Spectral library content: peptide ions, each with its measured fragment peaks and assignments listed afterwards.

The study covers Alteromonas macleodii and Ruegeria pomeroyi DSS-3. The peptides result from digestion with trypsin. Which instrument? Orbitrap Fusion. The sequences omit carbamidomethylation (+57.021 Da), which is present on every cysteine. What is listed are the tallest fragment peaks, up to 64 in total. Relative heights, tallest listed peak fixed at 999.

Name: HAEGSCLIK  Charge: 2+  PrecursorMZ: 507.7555
156.1021=63
164.0819=32
181.1086=241 [a2]
183.1134=40
186.0874=69
201.1235=999
209.1035=476 [b2]
229.1184=242
238.1188=36
241.1121=23
256.1305=27
257.1244=30
258.1450=25
260.1972=131 [y2]
267.1094=36
276.1563=22
300.1559=44
305.0921=25 [GSC internal]
312.6137=57 [b6-H2O++]
320.1356=113 [b3-H2O]
321.6191=25 [b6++]
327.1666=34
338.1455=54 [b3]
347.1927=46
373.2811=31 [y3]
385.1719=85
395.1661=26 [b4]
416.1242=37
418.1757=30 [GSCL internal]
434.2253=50
438.1969=30
456.2084=37
464.1885=63 [b5-H2O]
481.2149=29
482.2010=61 [b5]
498.7505=28 [precursor-H2O++]
499.2276=53
513.2673=38
519.2267=24
529.2096=39
531.2780=362
533.2101=30
533.3154=23 [y4]
547.2202=38
551.2214=97
600.2380=24
602.3149=155
614.2314=35 [a6]
618.2522=38
624.2180=84 [b6-H2O]
642.2288=307 [b6]
664.3047=52
677.3655=77 [y6]
699.3273=30
716.3575=149
727.3199=144 [a7]
737.3027=47 [b7-H2O]
755.3146=319 [b7]
770.3715=40
787.3946=380
806.4081=206 [y7]
840.4059=40 [a8]
868.4002=60 [b8]
877.4452=273 [y8]
Assignment confidence: 0.99

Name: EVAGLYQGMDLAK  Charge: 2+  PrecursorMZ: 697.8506
156.1016=66
159.0917=52
171.1126=97 [VA internal]
173.0918=60
175.1191=100
177.1123=125
181.0968=47
183.1126=295
197.1277=82
200.1023=101
201.1230=999 [a2]
211.1068=128 [b2-H2O]
215.1388=175
218.1497=157 [y2]
228.1346=57 [VAG internal]
229.1176=260 [b2]
230.1120=73
242.1495=150 [AGL internal]
243.1340=103
249.1598=66
254.1488=76
269.1857=47
282.1445=424 [b3-H2O]
292.1287=117 [YQ internal]
297.1800=61
300.1550=121 [b3]
304.0950=75 [GMD internal]
311.1707=68
331.2358=155 [y3]
339.1656=412 [b4-H2O]
346.1819=57
349.1516=44 [YQG internal]
357.1748=102 [b4]
371.1934=80
377.2197=43
405.2118=55 [LYQ internal]
415.1278=94
417.1805=44 [GMDL internal]
424.2539=118
432.1559=58 [QGMD internal]
442.2646=75
446.2597=128 [y4]
452.2523=81 [b5-H2O]
463.2264=59 [y8++]
528.2161=59
577.3015=66 [y5]
592.2547=44
595.2182=52
634.3220=515 [y6]
705.3331=59
744.3703=80
745.3560=277 [y7-NH3]
762.3812=222 [y7]
866.3837=61
890.4105=59
925.4441=697 [y8]
939.4589=63
1003.4656=53
1038.5344=163 [y9]
1079.5413=48
1080.5310=43
1095.5477=300 [y10]
1109.5868=60
1166.5831=319 [y11]
Assignment confidence: 0.99

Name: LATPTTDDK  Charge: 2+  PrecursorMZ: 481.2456
153.1025=52
157.1338=623 [a2]
171.1131=135 [TP-CO internal]
173.0923=127 [AT internal]
175.1194=39
181.0973=126 [TP-H2O internal]
185.0948=38
185.1287=872 [b2]
199.1078=174 [TP internal]
201.1233=47
209.0922=77
226.1184=63
238.1182=27
240.1706=53
241.1544=78
242.1506=37
244.1291=58 [y2-H2O]
245.1131=41 [y2-NH3]
262.1400=708 [y2]
264.1357=26
282.1452=81 [TPT-H2O internal]
286.1763=160 [b3]
300.1193=25
300.1555=33 [TPT internal]
338.6614=392 [y6++]
349.6525=52
358.6596=162
377.1672=177 [y3]
380.1799=231 [y7-H2O++]
385.1720=38
389.1844=100 [y7++]
394.1780=46
397.1735=34
415.1838=258 [PTTD internal]
415.6989=171 [y8-H2O++]
416.1933=68 [y8-NH3++]
433.1561=46 [TTDD internal]
450.7202=49
455.1771=28
460.2046=62 [y4-H2O]
472.2422=33 [precursor-H2O++]
478.2148=323 [y4]
498.2200=99
516.2311=68
530.2101=167 [PTTDD internal]
548.2198=73
561.2520=67 [y5-H2O]
569.2574=51
579.2629=362 [y5]
586.3315=30
589.2457=74
613.2467=38
631.2564=61
640.2941=32
658.3051=125 [y6-H2O]
676.3151=999 [y6]
716.3100=52
732.3184=27
733.3373=94
759.3574=65 [y7-H2O]
777.3631=386 [y7]
787.3492=62
830.3904=93 [y8-H2O]
848.3995=186 [y8]
Assignment confidence: 0.99

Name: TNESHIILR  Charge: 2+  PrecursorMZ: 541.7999
157.1084=98 [y1-H2O]
158.0926=113 [y1-NH3]
171.0764=134
172.0718=118
175.1189=898 [y1]
181.0609=145
188.1032=109 [a2]
198.0874=125 [b2-H2O]
199.0717=226 [b2-NH3]
216.0980=999 [b2]
223.1555=47 [HI-CO internal]
225.0977=223 [SH internal]
225.1708=107
244.0927=135 [NE internal]
251.1502=107 [HI internal]
271.1764=141 [y2-NH3]
288.2029=332 [y2]
326.2188=340 [y5++]
328.1138=124 [b3-NH3]
336.1296=123
338.1827=147 [SHI internal]
345.1417=224 [b3]
369.7339=212 [y6++]
388.2286=41
401.1767=39
401.2869=742 [y3]
414.1613=38 [b4-H2O]
425.2502=285 [y7-H2O++]
434.2546=187 [y7++]
439.2496=41
451.2646=44 [SHII internal]
467.2258=87 [ESHI internal]
468.2936=41
474.2491=83
474.7539=84
482.7639=110 [y8-NH3++]
487.7571=45
491.2774=296 [y8++]
496.7647=219
511.2163=94
514.3714=971 [y4]
519.2954=83
519.7924=110
524.2160=42
524.2851=85
524.7829=89
532.7968=328 [precursor-H2O++]
551.2208=124 [b5-H2O]
569.2328=133 [b5]
614.3283=87
651.4291=776 [y5]
682.3160=118 [b6]
682.4196=39
738.4608=950 [y6]
795.4052=41 [b7]
808.4348=48
809.4255=40
812.4226=177
849.4923=121 [y7-H2O]
850.4816=50 [y7-NH3]
867.5046=664 [y7]
925.5083=95
981.5475=82 [y8]
992.5106=243
Assignment confidence: 0.99

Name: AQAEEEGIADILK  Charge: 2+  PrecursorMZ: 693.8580
155.0812=146
166.0493=156
169.0968=99
171.1125=100
173.0920=106
175.1188=370
183.0760=484 [b2-NH3]
185.1645=390
187.0709=158
197.1282=112
200.1025=999 [b2]
201.0870=216
201.1229=209
213.1592=210
214.1533=130
222.9955=333
223.1549=138
229.1176=300
250.9905=173
251.1497=155
259.0909=133
260.1971=156 [y2]
271.1397=260 [b3]
284.1228=98
300.1543=236 [EGI internal]
326.1271=116
352.1432=117
370.1551=414
373.2801=169 [y3]
399.1846=155
400.1826=102 [b4]
470.2604=101
483.2386=176
488.3082=143 [y4]
523.7845=123
554.2316=128
559.3436=270 [y5]
580.3100=128
582.7480=216
659.2551=133
667.7697=102
671.4186=317
676.7766=704
682.1339=101
685.3580=101
729.4492=373 [y7]
774.3851=178
786.4507=115
858.5005=218 [y8]
878.4724=145
881.4177=168
933.9381=118
949.5038=131
958.5115=125
971.5620=111
987.5322=264 [y9]
1029.5460=103
1039.4806=112
1046.5610=341
1100.5790=124
1102.5660=374
1116.5742=238 [y10]
1146.5883=99
1187.6102=562 [y11]
Assignment confidence: 0.99